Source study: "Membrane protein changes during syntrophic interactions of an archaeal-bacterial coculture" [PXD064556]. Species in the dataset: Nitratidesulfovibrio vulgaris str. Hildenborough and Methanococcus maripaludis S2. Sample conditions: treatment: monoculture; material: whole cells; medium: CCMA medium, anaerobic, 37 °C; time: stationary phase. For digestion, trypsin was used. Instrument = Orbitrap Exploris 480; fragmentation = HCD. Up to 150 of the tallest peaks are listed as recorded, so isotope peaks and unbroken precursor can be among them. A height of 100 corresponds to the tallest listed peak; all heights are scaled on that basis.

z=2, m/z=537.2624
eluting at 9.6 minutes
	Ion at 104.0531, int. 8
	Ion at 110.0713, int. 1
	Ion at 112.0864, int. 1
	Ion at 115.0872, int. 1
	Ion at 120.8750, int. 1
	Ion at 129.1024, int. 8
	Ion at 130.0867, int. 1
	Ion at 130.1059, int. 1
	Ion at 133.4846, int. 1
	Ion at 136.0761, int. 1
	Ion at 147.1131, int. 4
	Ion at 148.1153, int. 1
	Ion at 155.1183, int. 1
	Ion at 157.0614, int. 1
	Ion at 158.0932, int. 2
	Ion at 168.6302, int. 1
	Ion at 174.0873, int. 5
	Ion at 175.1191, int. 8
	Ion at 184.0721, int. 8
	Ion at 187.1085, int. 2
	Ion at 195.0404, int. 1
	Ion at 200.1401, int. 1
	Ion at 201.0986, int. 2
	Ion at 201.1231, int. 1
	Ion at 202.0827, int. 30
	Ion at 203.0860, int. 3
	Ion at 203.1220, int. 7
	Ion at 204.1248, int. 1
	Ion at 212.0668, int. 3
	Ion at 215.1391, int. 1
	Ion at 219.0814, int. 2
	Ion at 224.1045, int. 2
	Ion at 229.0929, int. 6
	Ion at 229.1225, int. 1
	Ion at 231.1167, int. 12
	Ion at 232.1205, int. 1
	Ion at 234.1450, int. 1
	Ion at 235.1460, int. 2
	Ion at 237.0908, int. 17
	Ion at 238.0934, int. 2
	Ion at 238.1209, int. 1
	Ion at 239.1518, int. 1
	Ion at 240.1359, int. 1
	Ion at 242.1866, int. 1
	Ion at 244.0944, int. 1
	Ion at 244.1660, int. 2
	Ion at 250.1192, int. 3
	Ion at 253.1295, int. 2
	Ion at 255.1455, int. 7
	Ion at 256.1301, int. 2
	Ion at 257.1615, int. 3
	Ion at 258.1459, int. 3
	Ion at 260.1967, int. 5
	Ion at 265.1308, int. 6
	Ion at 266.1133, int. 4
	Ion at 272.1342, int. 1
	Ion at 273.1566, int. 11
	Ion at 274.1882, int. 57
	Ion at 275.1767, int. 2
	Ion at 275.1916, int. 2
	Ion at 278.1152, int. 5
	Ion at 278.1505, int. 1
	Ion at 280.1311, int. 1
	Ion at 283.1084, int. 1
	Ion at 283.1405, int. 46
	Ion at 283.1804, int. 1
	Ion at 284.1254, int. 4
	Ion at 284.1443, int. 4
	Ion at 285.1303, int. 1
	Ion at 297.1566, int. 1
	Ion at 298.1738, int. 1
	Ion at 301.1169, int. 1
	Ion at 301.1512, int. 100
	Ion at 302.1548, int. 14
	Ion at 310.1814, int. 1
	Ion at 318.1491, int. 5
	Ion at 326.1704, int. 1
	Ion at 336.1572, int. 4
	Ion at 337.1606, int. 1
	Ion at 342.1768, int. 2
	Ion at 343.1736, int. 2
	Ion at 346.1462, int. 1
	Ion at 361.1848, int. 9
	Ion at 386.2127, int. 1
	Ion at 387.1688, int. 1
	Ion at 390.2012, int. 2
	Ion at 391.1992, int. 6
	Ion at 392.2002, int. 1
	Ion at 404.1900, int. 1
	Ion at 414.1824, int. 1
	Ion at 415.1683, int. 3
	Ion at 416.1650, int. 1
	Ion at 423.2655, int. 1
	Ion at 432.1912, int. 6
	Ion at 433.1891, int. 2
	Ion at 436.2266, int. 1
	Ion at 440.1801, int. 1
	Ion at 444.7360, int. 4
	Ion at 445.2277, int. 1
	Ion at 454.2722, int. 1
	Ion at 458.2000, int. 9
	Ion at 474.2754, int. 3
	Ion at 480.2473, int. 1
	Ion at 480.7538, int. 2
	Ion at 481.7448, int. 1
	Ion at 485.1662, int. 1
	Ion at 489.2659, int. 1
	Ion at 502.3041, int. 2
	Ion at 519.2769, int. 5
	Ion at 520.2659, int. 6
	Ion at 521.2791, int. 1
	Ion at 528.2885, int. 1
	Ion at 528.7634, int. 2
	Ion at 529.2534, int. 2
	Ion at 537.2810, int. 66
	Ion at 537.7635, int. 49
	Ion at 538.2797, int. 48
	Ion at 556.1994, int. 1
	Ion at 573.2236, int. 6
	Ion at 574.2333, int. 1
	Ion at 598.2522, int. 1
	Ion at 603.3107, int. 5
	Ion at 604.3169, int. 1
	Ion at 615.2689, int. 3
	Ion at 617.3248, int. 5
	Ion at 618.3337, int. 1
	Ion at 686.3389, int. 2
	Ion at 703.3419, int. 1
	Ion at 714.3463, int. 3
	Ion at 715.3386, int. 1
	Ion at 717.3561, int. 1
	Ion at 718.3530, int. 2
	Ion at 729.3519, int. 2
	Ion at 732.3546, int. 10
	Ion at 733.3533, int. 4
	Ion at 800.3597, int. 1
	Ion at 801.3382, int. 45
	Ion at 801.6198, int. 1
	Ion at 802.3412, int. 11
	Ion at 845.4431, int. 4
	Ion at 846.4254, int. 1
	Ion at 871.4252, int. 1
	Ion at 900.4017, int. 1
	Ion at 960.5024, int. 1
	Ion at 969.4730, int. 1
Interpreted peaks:
y1 147.1131
y2 275.1767
y3 390.2012
y4 489.2659
y5 603.3107
y6 732.3546
y7 845.4431
y8++ 480.2473
b2 229.0929
b3 342.1768
y1-H2O 129.1024
y1-NH3 130.0867
y2-H2O 257.1615
y2-NH3 258.1459
y6-H2O 714.3463
y6-NH3 715.3386
b2-NH3 212.0668
a2 201.0986
y1-H2O 13C 130.1059
y1 13C 148.1153
y5 13C 604.3169
y6 13C 733.3533
Call: NNIENVDQK
Confidence: fairly confident, 90%
Modifications: none; Molecular formula: C43H72N14O18; Calculated monoisotopic mass: 1072.5149 Da; Share of listed intensity explained: 8%; Protein: Putative transricptional regulator (MMP1100, Q6LY91); Position in protein: 2-10; Organism: Methanococcus maripaludis; Measured neutral mass: 1072.510 Da; Stretches of unproven order: none